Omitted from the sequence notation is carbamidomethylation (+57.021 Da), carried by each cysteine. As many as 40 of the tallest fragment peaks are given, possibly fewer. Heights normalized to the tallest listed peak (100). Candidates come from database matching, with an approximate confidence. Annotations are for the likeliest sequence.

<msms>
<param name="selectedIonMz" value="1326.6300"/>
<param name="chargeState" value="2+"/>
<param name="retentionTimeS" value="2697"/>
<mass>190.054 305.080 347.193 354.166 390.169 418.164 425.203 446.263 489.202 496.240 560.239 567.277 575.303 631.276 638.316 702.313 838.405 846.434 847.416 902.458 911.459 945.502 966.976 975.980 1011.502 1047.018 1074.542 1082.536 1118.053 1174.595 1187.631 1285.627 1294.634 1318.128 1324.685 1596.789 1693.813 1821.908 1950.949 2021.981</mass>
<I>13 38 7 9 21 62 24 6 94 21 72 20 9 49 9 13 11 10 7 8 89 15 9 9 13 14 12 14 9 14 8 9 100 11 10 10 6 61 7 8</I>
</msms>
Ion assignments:
ion	m/z
b1	190.054
b2	305.080
y3	347.193
b3-CH4SO	354.166
a3	390.169
b3	418.164
b4-CH4SO	425.203
y4	446.263
b4	489.202
b5-CH4SO	496.240
b5	560.239
b6-CH4SO	567.277
y5	575.303
b6	631.276
b7-CH4SO	638.316
b7	702.313
y7	846.434
y17-H2O^2+	902.458
y17^2+	911.459
y8	945.502
y18-H2O^2+	966.976
y18^2+	975.980
y19^2+	1011.502
y20^2+	1047.018
y9	1074.542
y21^2+	1082.536
y22^2+	1118.053
y23^2+	1174.595
y10	1187.631
precursor-CH4SO^2+	1294.634
precursor-NH3^2+	1318.128
y11	1324.685
y14	1596.789
y17	1821.908
y18	1950.949
y19	2021.981
Sequences that fit: {"(ac)-M(ox)DLAAAAEPGAGSQHLEVRDEVAEK": "very strong, 99%"}
Intensity explained: 96% | Backbone bonds with an ion: 17 of 24 | Source protein: DNA replication licensing factor MCM6 (MCM6, Q14566) | Location: 1-25 | Taxon: Homo sapiens | Measured neutral mass: 2651.245 Da

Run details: The sample comes from Homo sapiens. Conditions of this sample: strain: HEK293; material: cells; extract: total proteome; method: SILAC labelling; fraction: 11. Peptides were generated by digestion with trypsin. Fragmentation technique: HCD.